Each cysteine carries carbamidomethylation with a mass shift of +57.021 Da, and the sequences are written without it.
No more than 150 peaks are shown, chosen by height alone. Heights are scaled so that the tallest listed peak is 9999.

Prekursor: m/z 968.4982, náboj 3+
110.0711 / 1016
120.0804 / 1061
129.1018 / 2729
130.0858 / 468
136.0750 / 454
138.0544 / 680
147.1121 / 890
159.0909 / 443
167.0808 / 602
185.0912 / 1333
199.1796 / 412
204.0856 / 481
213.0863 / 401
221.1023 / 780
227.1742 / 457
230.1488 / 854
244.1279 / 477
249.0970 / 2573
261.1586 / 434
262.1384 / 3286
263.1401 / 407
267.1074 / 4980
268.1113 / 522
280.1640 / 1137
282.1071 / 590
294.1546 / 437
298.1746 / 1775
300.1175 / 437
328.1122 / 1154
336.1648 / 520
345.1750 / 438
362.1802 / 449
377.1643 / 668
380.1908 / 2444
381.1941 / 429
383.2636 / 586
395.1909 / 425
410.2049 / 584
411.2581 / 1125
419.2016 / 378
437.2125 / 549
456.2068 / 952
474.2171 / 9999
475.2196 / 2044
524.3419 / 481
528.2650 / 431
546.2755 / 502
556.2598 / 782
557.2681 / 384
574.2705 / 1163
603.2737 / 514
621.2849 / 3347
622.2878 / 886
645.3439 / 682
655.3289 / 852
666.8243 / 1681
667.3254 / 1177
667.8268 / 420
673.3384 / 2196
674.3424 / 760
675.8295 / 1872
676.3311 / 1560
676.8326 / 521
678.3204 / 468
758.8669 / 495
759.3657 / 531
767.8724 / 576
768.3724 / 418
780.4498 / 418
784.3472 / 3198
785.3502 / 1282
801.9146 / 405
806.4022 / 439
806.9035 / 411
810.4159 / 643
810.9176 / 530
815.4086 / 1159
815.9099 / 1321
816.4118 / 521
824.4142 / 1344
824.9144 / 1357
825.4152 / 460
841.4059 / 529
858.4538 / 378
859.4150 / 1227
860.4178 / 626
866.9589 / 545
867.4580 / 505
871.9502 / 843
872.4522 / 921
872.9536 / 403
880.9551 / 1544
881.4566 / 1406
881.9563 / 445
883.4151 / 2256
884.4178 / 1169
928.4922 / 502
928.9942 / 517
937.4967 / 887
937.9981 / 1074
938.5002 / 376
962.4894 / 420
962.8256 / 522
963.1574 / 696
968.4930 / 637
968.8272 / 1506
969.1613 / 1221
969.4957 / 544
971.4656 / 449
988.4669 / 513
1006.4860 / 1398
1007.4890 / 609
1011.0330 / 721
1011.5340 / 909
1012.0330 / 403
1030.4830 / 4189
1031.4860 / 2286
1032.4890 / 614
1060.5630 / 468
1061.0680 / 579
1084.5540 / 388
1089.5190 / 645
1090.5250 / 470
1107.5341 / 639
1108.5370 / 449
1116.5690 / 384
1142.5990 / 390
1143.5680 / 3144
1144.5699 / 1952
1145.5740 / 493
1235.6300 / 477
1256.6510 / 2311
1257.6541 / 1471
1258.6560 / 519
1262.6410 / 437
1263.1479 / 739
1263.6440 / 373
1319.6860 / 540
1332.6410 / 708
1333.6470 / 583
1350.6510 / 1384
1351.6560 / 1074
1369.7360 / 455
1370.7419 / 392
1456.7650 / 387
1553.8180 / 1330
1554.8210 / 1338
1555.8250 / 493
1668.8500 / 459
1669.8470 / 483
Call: EHIGHVWFTKDPSIILFVYFPDDK
How sure: firm, 99%
Modified residues: none; Molecular formula: C141H199N31O36; Precursor mass error: +1.2 ppm; From protein: Lipocalin/cytosolic fatty-acid binding domain-containing protein (LOC100050100, A0A9L0RPN5); Order taken from the database: E1-H2
Marked peaks:
y(1): 147.1121
y(2): 262.1384
y(3): 377.1643
y(4): 474.2171
y(5): 621.2849
y(6): 784.3472
y(7): 883.4151
y(8): 1030.4830
y(9): 1143.5680
y(10): 1256.6510
y(11): 1369.7360
y(12): 1456.7650
y(13): 1553.8180
y(14): 1668.8500
y(21)²⁺: 1262.6410
b(2): 267.1074
b(3): 380.1908
b(4): 437.2125
b(5): 574.2705
b(6): 673.3384
b(7): 859.4150
b(8): 1006.4860
b(9): 1107.5341
b(10): 1235.6300
b(11): 1350.6510
b(11)²⁺: 675.8295
b(13)²⁺: 767.8724
b(14)²⁺: 824.4142
b(15)²⁺: 880.9551
b(16)²⁺: 937.4967
b(17)²⁺: 1011.0330
b(18)²⁺: 1060.5630
y(1)-H2O: 129.1018
y(1)-NH3: 130.0858
y(2)-H2O: 244.1279
y(4)-H2O: 456.2068
y(5)-H2O: 603.2737
b(2)-H2O: 249.0970
b(3)-H2O: 362.1802
b(4)-H2O: 419.2016
b(5)-H2O: 556.2598
b(6)-H2O: 655.3289
b(7)-H2O: 841.4059
b(8)-H2O: 988.4669
b(9)-H2O: 1089.5190
b(11)-H2O: 1332.6410
b(11)-H2O²⁺: 666.8243
b(13)-H2O²⁺: 758.8669
b(13)-NH3²⁺: 759.3657
b(14)-H2O²⁺: 815.4086
b(15)-H2O²⁺: 871.9502
b(16)-H2O²⁺: 928.4922
a(5): 546.2755
a(6): 645.3439
p-H2O³⁺: 962.4894
p³⁺: 968.4930
PS-H2O internal: 167.0808
PS internal: 185.0912
II-CO internal: 199.1796
DP internal: 213.0863
II internal: 227.1742
TK internal: 230.1488
LF internal: 261.1586
VY internal: 263.1401
PSI-H2O internal: 280.1640
DPS-H2O internal: 282.1071
GHV internal: 294.1546
PSI internal: 298.1746
DPS internal: 300.1175
PDD internal: 328.1122
TKD internal: 345.1750
FVY internal: 410.2049
PSII internal: 411.2581
PSIIL internal: 524.3419
H immonium: 110.0711
F immonium: 120.0804
Y immonium: 136.0750
W immonium: 159.0909
b(2)+i: 268.1113
b(3)+i: 381.1941
y(4)+i: 475.2196
b(5)-H2O+i: 557.2681
y(5)+i: 622.2878
b(11)-H2O²⁺+i: 667.3254
b(11)-H2O²⁺+2i: 667.8268
b(6)+i: 674.3424
b(11)²⁺+i: 676.3311
b(11)²⁺+2i: 676.8326
b(13)²⁺+i: 768.3724
y(6)+i: 785.3502
b(14)-H2O²⁺+i: 815.9099
b(14)-H2O²⁺+2i: 816.4118
b(14)²⁺+i: 824.9144
b(14)²⁺+2i: 825.4152
b(7)+i: 860.4178
b(15)-H2O²⁺+i: 872.4522
b(15)-H2O²⁺+2i: 872.9536
b(15)²⁺+i: 881.4566
b(15)²⁺+2i: 881.9563
y(7)+i: 884.4178
b(16)-H2O²⁺+i: 928.9942
b(16)²⁺+i: 937.9981
b(16)²⁺+2i: 938.5002
p-H2O³⁺+i: 962.8256
p-H2O³⁺+2i: 963.1574
p³⁺+i: 968.8272
p³⁺+2i: 969.1613
p³⁺+3i: 969.4957
b(8)+i: 1007.4890
b(17)²⁺+i: 1011.5340
b(17)²⁺+2i: 1012.0330
y(8)+i: 1031.4860
y(8)+2i: 1032.4890
b(18)²⁺+i: 1061.0680
b(9)-H2O+i: 1090.5250
b(9)+i: 1108.5370
y(9)+i: 1144.5699
y(9)+2i: 1145.5740
y(10)+i: 1257.6541
y(10)+2i: 1258.6560
y(21)²⁺+i: 1263.1479
y(21)²⁺+2i: 1263.6440
b(11)-H2O+i: 1333.6470
b(11)+i: 1351.6560
y(11)+i: 1370.7419
y(13)+i: 1554.8210
y(13)+2i: 1555.8250
y(14)+i: 1669.8470

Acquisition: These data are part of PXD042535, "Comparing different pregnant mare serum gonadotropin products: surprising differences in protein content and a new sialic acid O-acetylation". The sample was prepared from Equus caballus. Sample conditions: material: pregnant mare serum gonadotropin product; product: company D. Digestion: trypsin. Mass spectrometer: Q Exactive.